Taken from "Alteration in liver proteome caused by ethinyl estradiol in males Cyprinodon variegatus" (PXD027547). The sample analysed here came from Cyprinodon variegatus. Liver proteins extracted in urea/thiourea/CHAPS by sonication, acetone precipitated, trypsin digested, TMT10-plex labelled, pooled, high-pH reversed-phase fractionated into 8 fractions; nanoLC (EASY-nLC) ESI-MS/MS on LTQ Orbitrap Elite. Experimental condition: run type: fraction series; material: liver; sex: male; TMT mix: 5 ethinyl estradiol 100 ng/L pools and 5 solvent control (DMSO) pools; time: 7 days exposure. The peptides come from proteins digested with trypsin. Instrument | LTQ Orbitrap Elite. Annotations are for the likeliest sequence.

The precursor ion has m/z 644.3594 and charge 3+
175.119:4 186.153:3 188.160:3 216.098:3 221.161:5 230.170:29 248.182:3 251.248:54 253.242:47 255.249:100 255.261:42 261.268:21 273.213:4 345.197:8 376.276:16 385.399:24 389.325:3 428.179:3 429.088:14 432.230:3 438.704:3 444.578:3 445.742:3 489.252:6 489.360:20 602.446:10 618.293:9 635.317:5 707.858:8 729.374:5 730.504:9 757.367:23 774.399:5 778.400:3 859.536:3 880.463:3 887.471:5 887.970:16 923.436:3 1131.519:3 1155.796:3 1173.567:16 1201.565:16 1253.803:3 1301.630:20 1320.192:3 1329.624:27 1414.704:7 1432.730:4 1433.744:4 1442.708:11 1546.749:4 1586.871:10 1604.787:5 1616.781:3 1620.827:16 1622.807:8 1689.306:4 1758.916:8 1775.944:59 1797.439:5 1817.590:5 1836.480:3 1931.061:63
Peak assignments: 230.170 = cleaved tag | 345.197 = b1 | 376.276 = y1 | 428.179 = int PSNE | 432.230 = b2 | 489.252 = b3 | 489.360 = y2 | 602.446 = y3 | 618.293 = b4 | 730.504 = y4 | 757.367 = b5-NH3 | 774.399 = b5 | 778.400 = b12 2+ | 1173.567 = a9 | 1201.565 = b9 | 1301.630 = a10 | 1329.624 = b10 | 1442.708 = b11 | 1586.871 = y12 | 1931.061 = parent
Call: [TMT6plex]-DSGERPSNEQIIK[TMT6plex] (99%)
Modifications: a TMT 6/10/11-plex tag on the N-terminus and a TMT 6/10/11-plex tag on K13 | Precursor error: +2.0 ppm | Intensity explained: 37% | Cleavages seen: 9 of 12 | Measured neutral mass: 1930.056 Da | Order not fixed by the main ion series: P6-E9